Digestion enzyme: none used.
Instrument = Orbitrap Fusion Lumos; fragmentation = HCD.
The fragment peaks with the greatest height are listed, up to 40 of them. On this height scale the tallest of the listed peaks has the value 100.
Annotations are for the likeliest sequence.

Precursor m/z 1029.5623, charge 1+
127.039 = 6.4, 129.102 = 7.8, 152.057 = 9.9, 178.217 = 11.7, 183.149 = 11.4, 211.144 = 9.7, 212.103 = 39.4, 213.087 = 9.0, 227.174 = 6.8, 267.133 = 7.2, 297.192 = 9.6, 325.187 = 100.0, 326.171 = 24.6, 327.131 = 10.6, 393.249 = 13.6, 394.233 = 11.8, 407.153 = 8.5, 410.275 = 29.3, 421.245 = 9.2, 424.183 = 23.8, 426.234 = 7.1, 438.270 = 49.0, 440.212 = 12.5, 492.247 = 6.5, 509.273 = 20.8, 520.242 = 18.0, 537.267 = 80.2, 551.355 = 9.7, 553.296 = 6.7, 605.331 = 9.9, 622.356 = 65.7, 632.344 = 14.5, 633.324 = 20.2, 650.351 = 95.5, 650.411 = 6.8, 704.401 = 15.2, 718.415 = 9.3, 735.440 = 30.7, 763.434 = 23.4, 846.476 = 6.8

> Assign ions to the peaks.
* 325.187 = PNL internal
* 650.351 = b6
* 537.267 = b5
* 622.356 = a6
* 438.270 = PNLI internal
* 735.440 = a7
* 326.171 = b3
* 424.183 = PDPN internal
* 763.434 = b7
* 509.273 = a5
* 633.324 = b6-NH3
* 520.242 = b5-NH3
* 704.401 = y6
* 632.344 = b6-H2O
* 440.212 = DPNL internal
* 183.149 = a2
* 327.131 = DPN internal
* 211.144 = b2
* 267.133 = y2
* 846.476 = b8-H2O

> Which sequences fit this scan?
LPDPNLITF, probability 99%

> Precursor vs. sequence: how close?
Compared with the calculated m/z (1029.5615), the error amounts to +0.8 ppm.

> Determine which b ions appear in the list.
b2, b3, b5, b6 and b7.

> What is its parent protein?
Active breakpoint cluster region-related protein (ABR, Q12979), residues 764 to 772.